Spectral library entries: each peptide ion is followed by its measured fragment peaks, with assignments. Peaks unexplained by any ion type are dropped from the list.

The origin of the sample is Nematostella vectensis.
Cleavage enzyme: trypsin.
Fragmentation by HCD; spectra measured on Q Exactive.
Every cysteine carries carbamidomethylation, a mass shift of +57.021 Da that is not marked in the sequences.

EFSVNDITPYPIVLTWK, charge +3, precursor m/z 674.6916
147.113 [19] [y1] 249.123 [17] [a2] 259.108 [9] [b2-H2O]
310.212 [17] [internal-PIV] 326.244 [7] [internal-IVL] 333.190 [9] [y2]
343.160 [9] [internal-NDI] 346.139 [12] [b3-H2O] 416.177 [13] [internal-SVND]
417.214 [9] [y3-NH3] 428.767 [29] [y7^2] 434.242 [13] [y3]
444.210 [14] [internal-NDIT] 445.209 [16] [b4-H2O] 524.341 [9] [internal-PIVLT]
547.325 [16] [y4] 646.396 [25] [y5] 692.285 [13] [b6]
759.477 [11] [y6] 856.529 [100] [y7] 888.405 [12] [b8-H2O]
1116.646 [41] [y9] 1217.685 [8] [y10]
ID confidence: 0.99